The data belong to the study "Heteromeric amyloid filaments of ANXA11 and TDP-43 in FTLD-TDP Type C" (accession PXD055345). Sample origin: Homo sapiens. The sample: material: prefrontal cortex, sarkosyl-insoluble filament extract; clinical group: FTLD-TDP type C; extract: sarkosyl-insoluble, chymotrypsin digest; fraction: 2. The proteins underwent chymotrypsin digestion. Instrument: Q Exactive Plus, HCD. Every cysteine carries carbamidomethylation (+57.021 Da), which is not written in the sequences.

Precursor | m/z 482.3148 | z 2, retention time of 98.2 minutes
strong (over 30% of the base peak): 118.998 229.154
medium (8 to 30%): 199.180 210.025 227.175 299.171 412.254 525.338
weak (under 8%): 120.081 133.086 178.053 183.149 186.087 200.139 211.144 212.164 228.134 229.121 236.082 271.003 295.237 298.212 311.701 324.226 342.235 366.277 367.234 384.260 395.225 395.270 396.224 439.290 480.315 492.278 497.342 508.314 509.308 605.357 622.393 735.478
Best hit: IIANIPLPL
Reliability: 0.99
Modified residues: none
Elemental formula: C47H82N10O11
Theoretical neutral mass: 962.6165 Da
Precursor mass error: -1.5 ppm
Intensity explained: 62%
Bonds covered: 6 of 8
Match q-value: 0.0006
Observed mass: 962.615 Da
Stretches of unproven order: P8-L9
Peak annotations: 186.087: int AN | 199.180: a(2)+ | 200.139: int NI-CO | 211.144: y(2)-H2O+ | 227.175: b(2)+ | 228.134: int NI | 229.154: y(2)+ | 298.212: b(3)+ | 299.171: int IAN | 324.226: y(3)-H2O+ | 342.235: y(3)+ | 384.260: a(4)+ | 395.225: b(4)-NH3+ | 396.224: int ANIP | 412.254: b(4)+ | 439.290: y(4)+ | 497.342: a(5)+ | 508.314: b(5)-NH3+ | 525.338: b(5)+ | 622.393: b(6)+ | 735.478: b(7)+